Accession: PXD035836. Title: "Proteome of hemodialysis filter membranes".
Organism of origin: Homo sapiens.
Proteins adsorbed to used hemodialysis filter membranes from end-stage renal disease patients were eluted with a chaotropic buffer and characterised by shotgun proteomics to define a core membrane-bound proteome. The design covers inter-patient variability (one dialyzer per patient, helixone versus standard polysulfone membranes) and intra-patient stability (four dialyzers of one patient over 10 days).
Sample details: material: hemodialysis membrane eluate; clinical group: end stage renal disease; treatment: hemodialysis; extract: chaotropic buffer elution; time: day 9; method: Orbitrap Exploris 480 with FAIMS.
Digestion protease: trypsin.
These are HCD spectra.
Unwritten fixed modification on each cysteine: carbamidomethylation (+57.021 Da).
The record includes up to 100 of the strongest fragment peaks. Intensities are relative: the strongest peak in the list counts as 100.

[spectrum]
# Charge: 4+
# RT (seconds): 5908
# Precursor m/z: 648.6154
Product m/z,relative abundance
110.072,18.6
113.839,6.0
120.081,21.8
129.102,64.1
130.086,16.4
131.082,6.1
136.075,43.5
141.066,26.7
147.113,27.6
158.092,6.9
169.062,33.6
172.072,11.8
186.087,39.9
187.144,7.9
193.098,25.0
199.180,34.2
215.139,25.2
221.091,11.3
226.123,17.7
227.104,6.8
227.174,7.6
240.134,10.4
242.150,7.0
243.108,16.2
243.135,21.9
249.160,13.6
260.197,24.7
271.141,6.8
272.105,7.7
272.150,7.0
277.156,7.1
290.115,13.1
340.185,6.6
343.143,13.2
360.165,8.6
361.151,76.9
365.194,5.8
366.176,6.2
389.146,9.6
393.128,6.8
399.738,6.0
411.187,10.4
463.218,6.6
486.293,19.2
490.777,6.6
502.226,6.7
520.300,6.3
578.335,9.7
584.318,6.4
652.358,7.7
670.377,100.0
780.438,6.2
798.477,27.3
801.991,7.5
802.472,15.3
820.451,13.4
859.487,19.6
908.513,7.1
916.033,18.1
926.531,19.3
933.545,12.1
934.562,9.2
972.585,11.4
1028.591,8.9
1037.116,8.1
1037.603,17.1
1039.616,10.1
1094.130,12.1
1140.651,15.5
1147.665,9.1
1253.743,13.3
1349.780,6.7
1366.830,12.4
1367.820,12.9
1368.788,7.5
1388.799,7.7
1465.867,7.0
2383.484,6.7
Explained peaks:
m/z 147.113: y1 +K
m/z 260.197: y2 +L
m/z 486.293: y4 +PE
m/z 670.377: y6 +PS
m/z 798.477: y7 +K
m/z 399.738: y7 2+
m/z 926.531: y8 +Q
m/z 1039.616: y9 +L
m/z 1140.651: y10 +T
m/z 1253.743: y11 +L
m/z 1366.830: y12 +L
m/z 801.991: y14 2+ +HV
m/z 859.487: y15 2+ +D
m/z 916.033: y16 2+ +L
m/z 972.585: y17 2+ +L
m/z 1037.116: y18 2+ +E
m/z 186.087: b2 +AN
m/z 243.108: b3 +G
m/z 129.102: y1-H2O
m/z 130.086: y1-NH3
m/z 652.358: y6-H2O
m/z 908.513: y8-H2O
m/z 1028.591: y18-NH3 2+
m/z 169.062: b2-NH3
m/z 389.146: b4-NH3
m/z 502.226: b5-NH3
m/z 158.092: a2
m/z 172.072: int(NG)
m/z 187.144: int(LT-CO)
m/z 193.098: int(GY-CO)
m/z 199.180: int(LL-CO)
m/z 215.139: int(LT)
m/z 221.091: int(GY)
m/z 227.104: int(PE)
m/z 227.174: int(LL)
m/z 242.150: int(LQ)
m/z 243.135: int(LE)
m/z 249.160: int(YL-CO)
m/z 277.156: int(YL)
m/z 340.185: int(PEL)
m/z 366.176: int(LDH)
m/z 411.187: int(PSPE)
m/z 463.218: int(GYLE)
m/z 110.072: H immonium
m/z 136.075: Y immonium
Possible sequences:
- ANGYLELLDHVLLTLQKPSPELK (99%)
Molecular formula: C119H195N29O35 | Calculated monoisotopic mass: 2590.4370 Da | Bonds covered: 17 of 22 | From protein: Talin-1 (TLN1, Q9Y490) | Residues: 2244-2266 | Observed mass: 2590.432 Da | Termini: one end was not made by the enzyme | Stretches of unproven order: A1-N2, Y4-L5, H10-V11, P18-S19, P20-E21